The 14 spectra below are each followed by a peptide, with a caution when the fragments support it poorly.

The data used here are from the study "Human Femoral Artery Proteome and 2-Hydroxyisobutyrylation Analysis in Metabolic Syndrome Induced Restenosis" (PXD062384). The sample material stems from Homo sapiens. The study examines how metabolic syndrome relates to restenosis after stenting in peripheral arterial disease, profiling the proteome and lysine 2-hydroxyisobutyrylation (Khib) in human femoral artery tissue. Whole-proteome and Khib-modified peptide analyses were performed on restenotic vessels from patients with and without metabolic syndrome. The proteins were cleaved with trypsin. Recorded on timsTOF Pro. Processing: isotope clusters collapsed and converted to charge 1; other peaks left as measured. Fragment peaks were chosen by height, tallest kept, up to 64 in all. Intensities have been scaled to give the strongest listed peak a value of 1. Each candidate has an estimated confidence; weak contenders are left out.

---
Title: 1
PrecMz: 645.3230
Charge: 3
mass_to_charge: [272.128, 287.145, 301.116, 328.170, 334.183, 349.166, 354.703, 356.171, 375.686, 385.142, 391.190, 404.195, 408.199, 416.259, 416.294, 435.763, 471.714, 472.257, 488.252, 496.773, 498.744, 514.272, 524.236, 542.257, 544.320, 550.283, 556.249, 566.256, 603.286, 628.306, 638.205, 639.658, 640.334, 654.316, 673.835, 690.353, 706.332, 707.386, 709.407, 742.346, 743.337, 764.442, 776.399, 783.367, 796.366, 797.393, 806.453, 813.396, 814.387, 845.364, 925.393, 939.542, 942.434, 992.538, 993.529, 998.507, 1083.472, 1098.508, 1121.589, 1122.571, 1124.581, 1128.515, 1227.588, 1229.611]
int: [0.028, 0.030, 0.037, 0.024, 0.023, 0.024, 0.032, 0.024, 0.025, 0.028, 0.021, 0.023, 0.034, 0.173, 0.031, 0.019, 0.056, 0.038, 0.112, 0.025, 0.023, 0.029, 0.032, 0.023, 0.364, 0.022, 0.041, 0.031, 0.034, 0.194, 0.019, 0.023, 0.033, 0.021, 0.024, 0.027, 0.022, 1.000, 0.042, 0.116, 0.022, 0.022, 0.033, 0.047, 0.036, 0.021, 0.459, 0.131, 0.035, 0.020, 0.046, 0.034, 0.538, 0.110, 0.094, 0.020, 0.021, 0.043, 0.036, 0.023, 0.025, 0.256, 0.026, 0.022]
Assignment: RN[Deamidated]LQN[Deamidated]NAEWVYQGAIR (possible, 45%); else RN[Deamidated]LQ[Deamidated]NNAEWVYQGAIR (unlikely, 35%); else RNLQ[Deamidated]N[Deamidated]NAEWVYQGAIR (unlikely, 15%)
Species: Homo sapiens
Observed mass: 1932.947 Da
Fragment ions, assuming the first: 301.116 = internal N[Deamidated]NA, 416.259 = y4, 471.714 = b8^2+, 488.252 = y8-NH3^2+, 496.773 = y8^2+, 544.320 = y5, 556.249 = b9-NH3^2+, 628.306 = b5, 639.658 = precursor-NH3^3+, 690.353 = y6-NH3, 707.386 = y6, 742.346 = b6, 796.366 = b7-NH3, 806.453 = y7, 813.396 = b7, 925.393 = b8-NH3, 942.434 = b8, 992.538 = y8, 1121.589 = y9, 1128.515 = b9, 1227.588 = b10

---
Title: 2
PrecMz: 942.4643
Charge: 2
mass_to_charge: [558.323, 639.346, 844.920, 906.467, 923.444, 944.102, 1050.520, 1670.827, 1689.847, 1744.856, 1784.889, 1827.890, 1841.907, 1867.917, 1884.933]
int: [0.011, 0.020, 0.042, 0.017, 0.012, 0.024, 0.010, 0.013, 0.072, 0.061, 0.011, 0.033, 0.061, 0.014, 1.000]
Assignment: GHP[Oxidation]GPP[Oxidation]GPP[Oxidation]GEQGLP[Oxidation]GLAGK (unlikely, 30%)
Observed mass: 1882.914 Da
Fragment ions: 558.323 = y6, 1689.847 = y18

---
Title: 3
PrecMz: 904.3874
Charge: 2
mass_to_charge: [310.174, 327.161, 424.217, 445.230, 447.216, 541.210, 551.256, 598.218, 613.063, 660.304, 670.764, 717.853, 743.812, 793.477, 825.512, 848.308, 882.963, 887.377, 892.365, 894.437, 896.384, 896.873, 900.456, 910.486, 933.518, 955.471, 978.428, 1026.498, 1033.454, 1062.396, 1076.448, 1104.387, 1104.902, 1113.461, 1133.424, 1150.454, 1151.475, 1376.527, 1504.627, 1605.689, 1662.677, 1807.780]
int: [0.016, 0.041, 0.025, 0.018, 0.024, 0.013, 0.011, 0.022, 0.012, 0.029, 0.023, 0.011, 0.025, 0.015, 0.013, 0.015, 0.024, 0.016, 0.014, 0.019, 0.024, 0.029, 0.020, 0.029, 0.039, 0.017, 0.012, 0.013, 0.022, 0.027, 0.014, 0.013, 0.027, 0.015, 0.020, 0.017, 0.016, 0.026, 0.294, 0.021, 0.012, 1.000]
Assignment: GFVPAGESSSEAGGENYK plus a sodium ion in place of a proton (+21.982 Da), site not determined (possible, 40%)
Observed mass: 1806.760 Da
Fragment ions: 310.174 = y2, 424.217 = y3, 743.812 = y15-H2O^2+, 1133.424 = y11-NH3, 1150.454 = y11, 1504.627 = y15, 1807.780 = precursor

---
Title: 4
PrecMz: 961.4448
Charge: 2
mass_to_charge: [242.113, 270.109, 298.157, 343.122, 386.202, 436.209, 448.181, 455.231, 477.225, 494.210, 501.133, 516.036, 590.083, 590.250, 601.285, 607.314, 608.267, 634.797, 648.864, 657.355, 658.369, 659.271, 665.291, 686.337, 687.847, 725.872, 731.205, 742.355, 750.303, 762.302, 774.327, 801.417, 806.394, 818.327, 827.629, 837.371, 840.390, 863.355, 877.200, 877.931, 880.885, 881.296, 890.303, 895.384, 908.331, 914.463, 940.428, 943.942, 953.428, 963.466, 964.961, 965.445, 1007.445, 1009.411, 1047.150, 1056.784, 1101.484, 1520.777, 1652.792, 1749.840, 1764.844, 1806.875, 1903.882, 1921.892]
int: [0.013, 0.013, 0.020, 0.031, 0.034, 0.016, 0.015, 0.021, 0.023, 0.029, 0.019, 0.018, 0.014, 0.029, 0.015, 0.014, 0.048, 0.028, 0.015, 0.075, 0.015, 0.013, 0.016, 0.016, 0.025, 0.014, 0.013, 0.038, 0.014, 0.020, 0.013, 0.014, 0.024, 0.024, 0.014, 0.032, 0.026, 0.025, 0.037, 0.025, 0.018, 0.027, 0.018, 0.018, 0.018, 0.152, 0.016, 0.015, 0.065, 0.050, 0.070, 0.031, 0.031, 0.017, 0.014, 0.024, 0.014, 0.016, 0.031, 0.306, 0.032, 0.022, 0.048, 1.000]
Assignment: DGPP[Oxidation]GPAGNTGAP[Oxidation]GSP[Oxidation]GVSGPK (unlikely, 30%); else DGPP[Oxidation]GPAGNTGAP[Oxidation]GSPGVSGP[Oxidation]K (unlikely, 5%)
Observed mass: 1920.875 Da
Fragment ions, assuming the first: 242.113 = a3, 270.109 = b3, 590.250 = b7-H2O, 608.267 = b7, 657.355 = y7, 665.291 = b8, 762.302 = b9-NH3, 801.417 = y9, 863.355 = b10-NH3, 914.463 = y10, 1652.792 = y19, 1749.840 = y20, 1806.875 = y21, 1921.892 = precursor

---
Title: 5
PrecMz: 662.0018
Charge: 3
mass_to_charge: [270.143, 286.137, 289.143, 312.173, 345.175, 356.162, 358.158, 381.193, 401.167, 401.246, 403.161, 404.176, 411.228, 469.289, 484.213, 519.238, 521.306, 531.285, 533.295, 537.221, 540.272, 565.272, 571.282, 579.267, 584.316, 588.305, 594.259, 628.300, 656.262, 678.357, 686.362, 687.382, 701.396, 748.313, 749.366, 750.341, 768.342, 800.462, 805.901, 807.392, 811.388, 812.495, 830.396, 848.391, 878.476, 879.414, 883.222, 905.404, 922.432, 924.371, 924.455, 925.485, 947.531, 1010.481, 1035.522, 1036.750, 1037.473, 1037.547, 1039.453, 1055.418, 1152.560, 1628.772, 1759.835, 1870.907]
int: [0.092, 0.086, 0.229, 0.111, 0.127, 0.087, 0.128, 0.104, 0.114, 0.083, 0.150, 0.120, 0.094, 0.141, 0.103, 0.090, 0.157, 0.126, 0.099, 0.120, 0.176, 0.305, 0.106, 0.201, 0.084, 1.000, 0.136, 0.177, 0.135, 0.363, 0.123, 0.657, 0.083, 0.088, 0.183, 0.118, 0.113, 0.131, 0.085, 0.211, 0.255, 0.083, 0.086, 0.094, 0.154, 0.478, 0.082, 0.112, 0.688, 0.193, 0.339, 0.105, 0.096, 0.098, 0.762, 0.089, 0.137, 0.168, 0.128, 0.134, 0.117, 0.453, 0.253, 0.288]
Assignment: LLEMEEQAAFLVGSATPR, carrying a sodium ion in place of a proton (+21.982 Da) at an undetermined site (probable, 90%)
Species: Homo sapiens
Observed mass: 1982.984 Da
Fragment ions: 270.143 = internal ATP, 531.285 = y5, 571.282 = y6-NH3, 588.305 = y6, 687.382 = y7, 749.366 = y14^2+, 800.462 = y8, 879.414 = y16^2+, 947.531 = y9, 1037.473 = b9, 1628.772 = y15, 1870.907 = y17

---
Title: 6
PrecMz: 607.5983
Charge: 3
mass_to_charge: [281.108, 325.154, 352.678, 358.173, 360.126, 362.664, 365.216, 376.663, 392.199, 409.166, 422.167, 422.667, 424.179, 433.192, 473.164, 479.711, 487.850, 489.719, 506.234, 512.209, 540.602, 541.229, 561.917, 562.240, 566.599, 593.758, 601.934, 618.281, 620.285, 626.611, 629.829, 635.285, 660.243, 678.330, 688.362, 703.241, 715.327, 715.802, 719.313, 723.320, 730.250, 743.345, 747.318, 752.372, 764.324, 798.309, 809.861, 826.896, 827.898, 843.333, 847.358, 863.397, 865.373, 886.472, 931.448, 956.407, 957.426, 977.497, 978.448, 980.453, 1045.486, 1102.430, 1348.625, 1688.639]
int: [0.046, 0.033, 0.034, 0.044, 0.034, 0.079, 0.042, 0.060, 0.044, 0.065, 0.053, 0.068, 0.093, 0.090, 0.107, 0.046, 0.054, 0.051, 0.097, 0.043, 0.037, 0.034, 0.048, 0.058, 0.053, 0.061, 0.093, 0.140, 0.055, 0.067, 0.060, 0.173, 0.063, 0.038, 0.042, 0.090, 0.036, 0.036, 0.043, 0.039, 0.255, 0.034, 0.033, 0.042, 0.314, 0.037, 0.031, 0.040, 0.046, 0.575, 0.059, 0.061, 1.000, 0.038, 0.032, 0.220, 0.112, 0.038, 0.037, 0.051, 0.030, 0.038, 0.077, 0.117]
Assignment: C[Cysteinyl]IHPC[Carbamidomethyl]IITEENMNK (probable, 85%)
Observed mass: 1819.773 Da
Fragment ions: 392.199 = y3, 422.167 = b6^2+, 424.179 = y7-H2O^2+, 433.192 = y7^2+, 473.164 = b3, 506.234 = y4, 593.758 = b9^2+, 601.934 = precursor-NH3^3+, 635.285 = y5, 730.250 = b5, 743.345 = y12^2+, 764.324 = y6, 843.333 = b6, 847.358 = y7-H2O, 865.373 = y7, 956.407 = b7, 978.448 = y8, 1348.625 = y11

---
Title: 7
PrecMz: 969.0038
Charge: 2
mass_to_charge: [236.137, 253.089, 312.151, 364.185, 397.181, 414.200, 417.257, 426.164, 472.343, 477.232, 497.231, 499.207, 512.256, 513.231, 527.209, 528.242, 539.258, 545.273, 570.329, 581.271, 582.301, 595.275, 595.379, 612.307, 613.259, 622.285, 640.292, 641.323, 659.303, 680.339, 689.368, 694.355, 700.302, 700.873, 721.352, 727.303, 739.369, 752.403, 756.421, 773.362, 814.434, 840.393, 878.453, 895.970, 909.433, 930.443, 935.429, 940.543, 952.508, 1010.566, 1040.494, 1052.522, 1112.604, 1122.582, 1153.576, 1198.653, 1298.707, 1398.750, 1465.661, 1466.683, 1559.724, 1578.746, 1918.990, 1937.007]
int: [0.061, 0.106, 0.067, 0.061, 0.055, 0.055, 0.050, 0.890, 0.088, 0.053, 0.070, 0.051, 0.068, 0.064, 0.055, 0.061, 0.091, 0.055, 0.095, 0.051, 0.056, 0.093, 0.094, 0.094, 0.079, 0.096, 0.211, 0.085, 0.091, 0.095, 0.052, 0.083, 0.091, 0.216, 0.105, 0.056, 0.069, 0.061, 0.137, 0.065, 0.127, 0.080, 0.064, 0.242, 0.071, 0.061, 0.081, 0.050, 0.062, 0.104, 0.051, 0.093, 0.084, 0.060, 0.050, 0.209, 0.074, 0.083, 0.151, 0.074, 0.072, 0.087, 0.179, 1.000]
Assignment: FYDLTVTSAHDQSLVLK (probable, 90%)
Species: Homo sapiens
Observed mass: 1935.993 Da
Fragment ions: 397.181 = internal TSAH, 426.164 = b3, 472.343 = y4, 539.258 = b4, 612.307 = a5, 622.285 = b5-H2O, 640.292 = b5, 721.352 = b6-H2O, 739.369 = b6, 756.421 = y14^2+, 909.433 = b8-H2O, 1010.566 = y9, 1198.653 = y11, 1398.750 = y13, 1465.661 = b13, 1578.746 = b14, 1937.007 = precursor

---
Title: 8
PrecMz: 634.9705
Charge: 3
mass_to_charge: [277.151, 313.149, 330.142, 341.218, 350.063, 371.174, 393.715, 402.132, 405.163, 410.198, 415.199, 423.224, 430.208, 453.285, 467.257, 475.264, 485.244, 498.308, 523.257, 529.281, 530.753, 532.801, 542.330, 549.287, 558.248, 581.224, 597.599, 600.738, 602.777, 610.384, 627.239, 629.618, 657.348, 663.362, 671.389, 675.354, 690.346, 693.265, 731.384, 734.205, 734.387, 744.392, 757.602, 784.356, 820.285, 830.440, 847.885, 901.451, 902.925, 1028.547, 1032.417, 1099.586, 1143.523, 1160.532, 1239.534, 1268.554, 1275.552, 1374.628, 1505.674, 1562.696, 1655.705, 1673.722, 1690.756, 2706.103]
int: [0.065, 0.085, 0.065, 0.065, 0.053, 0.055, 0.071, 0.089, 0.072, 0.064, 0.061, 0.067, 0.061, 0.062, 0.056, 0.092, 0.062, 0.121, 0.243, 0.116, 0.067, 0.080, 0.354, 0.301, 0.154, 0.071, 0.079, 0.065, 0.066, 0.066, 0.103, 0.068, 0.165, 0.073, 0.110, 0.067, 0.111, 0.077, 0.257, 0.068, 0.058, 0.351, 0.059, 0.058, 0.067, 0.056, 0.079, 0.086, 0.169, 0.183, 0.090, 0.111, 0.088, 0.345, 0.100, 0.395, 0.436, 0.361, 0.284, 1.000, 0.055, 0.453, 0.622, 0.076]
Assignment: VLQGMVDDGSDDR[Methyl]PAGTR (possible, 55%); else VLQGMVDDGSDD[Methyl]RPAGTR (unlikely, 20%); else VLQGMVDDGSDDRPAGTR[Methyl] (unlikely, 5%)
Species: Homo sapiens
Observed mass: 1901.890 Da
Fragment ions, assuming the first: 341.218 = b3, 393.715 = y7^2+, 523.257 = y10^2+, 529.281 = b5, 671.389 = y6, 901.451 = y8, 1160.532 = y11, 1275.552 = y12, 1374.628 = y13, 1505.674 = y14, 1562.696 = y15, 1673.722 = y16-NH3, 1690.756 = y16

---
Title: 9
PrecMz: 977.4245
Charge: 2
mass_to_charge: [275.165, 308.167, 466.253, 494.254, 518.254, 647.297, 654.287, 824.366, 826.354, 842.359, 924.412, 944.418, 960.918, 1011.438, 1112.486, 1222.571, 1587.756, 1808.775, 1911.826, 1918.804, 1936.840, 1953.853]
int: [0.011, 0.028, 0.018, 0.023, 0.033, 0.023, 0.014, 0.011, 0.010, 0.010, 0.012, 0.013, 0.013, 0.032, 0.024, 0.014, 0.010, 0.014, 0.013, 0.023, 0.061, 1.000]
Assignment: GHLWC[Carbamidomethyl]STTSNYEQDQK (probable, 90%)
Species: Homo sapiens
Observed mass: 1952.834 Da
Fragment ions: 308.167 = b3, 466.253 = a4, 494.254 = b4, 518.254 = y4, 647.297 = y5, 654.287 = b5, 824.366 = b7-H2O, 842.359 = b7, 924.412 = y7, 1011.438 = y8, 1112.486 = y9, 1953.853 = precursor

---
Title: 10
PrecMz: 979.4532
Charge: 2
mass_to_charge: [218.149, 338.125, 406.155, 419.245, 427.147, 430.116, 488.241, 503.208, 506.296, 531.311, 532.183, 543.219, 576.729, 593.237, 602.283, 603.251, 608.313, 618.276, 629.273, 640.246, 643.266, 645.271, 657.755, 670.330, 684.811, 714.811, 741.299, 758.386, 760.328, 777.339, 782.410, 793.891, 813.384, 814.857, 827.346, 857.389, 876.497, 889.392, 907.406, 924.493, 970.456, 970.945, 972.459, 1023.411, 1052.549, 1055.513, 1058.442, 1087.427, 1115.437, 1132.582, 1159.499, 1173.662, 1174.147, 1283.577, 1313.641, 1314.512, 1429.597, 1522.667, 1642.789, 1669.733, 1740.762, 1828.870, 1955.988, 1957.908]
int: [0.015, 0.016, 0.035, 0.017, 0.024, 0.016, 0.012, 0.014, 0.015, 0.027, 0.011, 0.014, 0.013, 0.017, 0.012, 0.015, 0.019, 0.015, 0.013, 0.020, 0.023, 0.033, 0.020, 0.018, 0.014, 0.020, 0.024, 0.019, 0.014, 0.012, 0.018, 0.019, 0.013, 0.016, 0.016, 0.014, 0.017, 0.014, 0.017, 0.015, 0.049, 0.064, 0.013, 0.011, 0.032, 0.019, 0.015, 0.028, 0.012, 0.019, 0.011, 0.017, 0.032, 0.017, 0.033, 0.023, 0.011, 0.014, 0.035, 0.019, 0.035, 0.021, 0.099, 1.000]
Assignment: EADESLNFEEQILEAAK plus a sodium ion in place of a proton (+21.982 Da), site not determined (probable, 90%)
Species: Homo sapiens
Observed mass: 1956.892 Da
Fragment ions: 218.149 = y2, 427.147 = b4-H2O, 531.311 = y5, 532.183 = b5, 645.271 = b6, 741.299 = b7-H2O, 813.384 = y14-NH3^2+, 970.456 = precursor-H2O^2+, 970.945 = precursor-NH3^2+, 1313.641 = y11, 1314.512 = b11, 1522.667 = b13-H2O, 1642.789 = y14, 1669.733 = b14, 1740.762 = b15, 1828.870 = y16, 1957.908 = precursor

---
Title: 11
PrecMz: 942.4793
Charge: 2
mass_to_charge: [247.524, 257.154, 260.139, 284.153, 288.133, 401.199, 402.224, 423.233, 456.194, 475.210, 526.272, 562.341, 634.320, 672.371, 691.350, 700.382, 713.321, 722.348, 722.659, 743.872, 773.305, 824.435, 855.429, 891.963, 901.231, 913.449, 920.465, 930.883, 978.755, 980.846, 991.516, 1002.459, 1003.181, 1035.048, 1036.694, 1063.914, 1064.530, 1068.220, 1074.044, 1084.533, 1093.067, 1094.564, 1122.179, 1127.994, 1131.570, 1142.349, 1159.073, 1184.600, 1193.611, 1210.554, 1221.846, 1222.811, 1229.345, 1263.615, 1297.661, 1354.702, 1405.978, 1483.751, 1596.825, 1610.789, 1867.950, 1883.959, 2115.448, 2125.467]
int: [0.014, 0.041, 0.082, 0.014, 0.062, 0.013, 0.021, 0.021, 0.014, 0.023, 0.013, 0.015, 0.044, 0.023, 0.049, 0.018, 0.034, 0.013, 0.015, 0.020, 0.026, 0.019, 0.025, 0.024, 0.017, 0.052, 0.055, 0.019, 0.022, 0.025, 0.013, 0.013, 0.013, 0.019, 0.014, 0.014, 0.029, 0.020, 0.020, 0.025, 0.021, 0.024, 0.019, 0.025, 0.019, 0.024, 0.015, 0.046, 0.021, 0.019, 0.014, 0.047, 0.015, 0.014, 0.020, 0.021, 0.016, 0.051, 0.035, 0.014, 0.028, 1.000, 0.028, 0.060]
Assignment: unidentified
Observed mass: 1882.944 Da

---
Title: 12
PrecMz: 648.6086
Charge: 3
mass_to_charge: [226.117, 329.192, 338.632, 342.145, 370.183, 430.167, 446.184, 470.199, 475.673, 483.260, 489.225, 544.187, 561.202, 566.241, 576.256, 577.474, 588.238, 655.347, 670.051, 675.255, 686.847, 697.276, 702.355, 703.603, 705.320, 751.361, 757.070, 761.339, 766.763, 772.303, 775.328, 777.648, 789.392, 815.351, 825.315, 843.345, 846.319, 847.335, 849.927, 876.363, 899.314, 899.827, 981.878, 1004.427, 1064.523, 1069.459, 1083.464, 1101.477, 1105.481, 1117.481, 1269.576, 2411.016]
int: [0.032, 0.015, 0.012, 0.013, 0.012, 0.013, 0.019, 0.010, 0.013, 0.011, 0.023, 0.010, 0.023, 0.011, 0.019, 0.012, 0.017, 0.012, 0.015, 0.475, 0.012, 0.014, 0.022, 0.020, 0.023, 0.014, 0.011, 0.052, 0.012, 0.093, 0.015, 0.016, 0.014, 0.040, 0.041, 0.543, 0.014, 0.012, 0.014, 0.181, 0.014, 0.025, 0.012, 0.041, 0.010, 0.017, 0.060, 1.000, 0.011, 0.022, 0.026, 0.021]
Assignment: REC[Carbamidomethyl]DNPAPQN[Deamidated]GGASC[Carbamidomethyl]PGR (confident, 99%)
Species: Homo sapiens
Observed mass: 1942.804 Da
Fragment ions: 329.192 = y3, 430.167 = y9-NH3^2+, 446.184 = b3, 489.225 = y4, 544.187 = b4-NH3, 561.202 = b4, 576.256 = y5, 675.255 = b5, 761.339 = y8, 772.303 = b6, 815.351 = a7, 843.345 = b7, 876.363 = y9, 1004.427 = y10, 1083.464 = y11-H2O, 1101.477 = y11, 1269.576 = y13

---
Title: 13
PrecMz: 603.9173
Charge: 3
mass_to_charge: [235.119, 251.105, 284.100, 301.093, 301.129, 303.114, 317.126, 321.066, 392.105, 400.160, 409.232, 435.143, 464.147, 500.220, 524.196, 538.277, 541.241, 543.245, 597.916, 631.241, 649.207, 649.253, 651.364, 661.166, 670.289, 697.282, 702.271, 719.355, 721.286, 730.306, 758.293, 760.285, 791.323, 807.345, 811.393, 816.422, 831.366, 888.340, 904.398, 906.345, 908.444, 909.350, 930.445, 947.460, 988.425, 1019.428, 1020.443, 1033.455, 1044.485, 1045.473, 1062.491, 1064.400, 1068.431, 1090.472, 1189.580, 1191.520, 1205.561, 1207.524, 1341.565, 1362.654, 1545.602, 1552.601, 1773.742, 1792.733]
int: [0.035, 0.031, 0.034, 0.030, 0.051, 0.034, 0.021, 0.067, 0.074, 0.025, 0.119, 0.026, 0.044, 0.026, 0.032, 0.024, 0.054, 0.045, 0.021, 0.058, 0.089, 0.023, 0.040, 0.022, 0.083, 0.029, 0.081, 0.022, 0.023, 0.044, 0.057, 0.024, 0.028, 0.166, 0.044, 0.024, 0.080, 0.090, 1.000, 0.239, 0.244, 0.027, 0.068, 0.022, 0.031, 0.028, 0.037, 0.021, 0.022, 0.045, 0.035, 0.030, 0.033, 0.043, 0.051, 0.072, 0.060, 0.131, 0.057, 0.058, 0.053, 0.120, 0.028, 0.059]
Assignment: EKC[Carbamidomethyl]C[Carbamidomethyl]AAADPHEC[Carbamidomethyl]YAK (confident, 99%)
Species: Homo sapiens
Observed mass: 1808.730 Da
Fragment ions: 235.119 = internal PH, 303.114 = internal C[Carbamidomethyl]AA, 392.105 = internal C[Carbamidomethyl]C[Carbamidomethyl]A, 400.160 = b3-H2O, 524.196 = internal PHEC[Carbamidomethyl], 541.241 = y4, 597.916 = precursor-H2O^3+, 631.241 = b5-H2O, 649.253 = b5, 670.289 = y5, 702.271 = b6-H2O, 758.293 = internal PHEC[Carbamidomethyl]YA, 791.323 = b7, 807.345 = y6, 888.340 = b8-H2O, 904.398 = y7, 906.345 = b8, 1019.428 = y8, 1090.472 = y9, 1552.601 = y13

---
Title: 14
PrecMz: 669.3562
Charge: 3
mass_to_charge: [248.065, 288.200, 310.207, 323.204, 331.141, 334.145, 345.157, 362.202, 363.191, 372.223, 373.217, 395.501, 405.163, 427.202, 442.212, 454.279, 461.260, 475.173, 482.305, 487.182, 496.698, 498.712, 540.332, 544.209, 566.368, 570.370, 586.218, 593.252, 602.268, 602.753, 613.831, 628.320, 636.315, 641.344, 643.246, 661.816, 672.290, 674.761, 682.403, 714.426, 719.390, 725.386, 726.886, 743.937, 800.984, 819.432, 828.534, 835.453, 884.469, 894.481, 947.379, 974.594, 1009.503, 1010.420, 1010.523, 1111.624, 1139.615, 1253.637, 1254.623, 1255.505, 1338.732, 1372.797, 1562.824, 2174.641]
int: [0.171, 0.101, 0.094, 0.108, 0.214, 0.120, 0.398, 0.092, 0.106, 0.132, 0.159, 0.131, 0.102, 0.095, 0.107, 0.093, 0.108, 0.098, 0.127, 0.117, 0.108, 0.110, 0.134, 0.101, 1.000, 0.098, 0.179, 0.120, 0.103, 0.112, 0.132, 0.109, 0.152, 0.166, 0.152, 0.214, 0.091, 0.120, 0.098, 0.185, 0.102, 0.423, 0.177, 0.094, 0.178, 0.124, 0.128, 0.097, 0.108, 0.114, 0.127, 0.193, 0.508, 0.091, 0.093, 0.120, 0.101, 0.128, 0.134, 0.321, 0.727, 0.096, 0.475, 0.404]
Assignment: IAC[Carbamidomethyl]VLPVLMDGIQSHPQK (probable, 90%)
Species: Homo sapiens
Observed mass: 2005.047 Da
Fragment ions: 331.141 = internal AC[Carbamidomethyl]V, 345.157 = b3, 372.223 = y3, 725.386 = y13^2+, 819.432 = y7-H2O, 894.481 = y8, 1009.503 = y9, 1253.637 = y11, 1562.824 = y14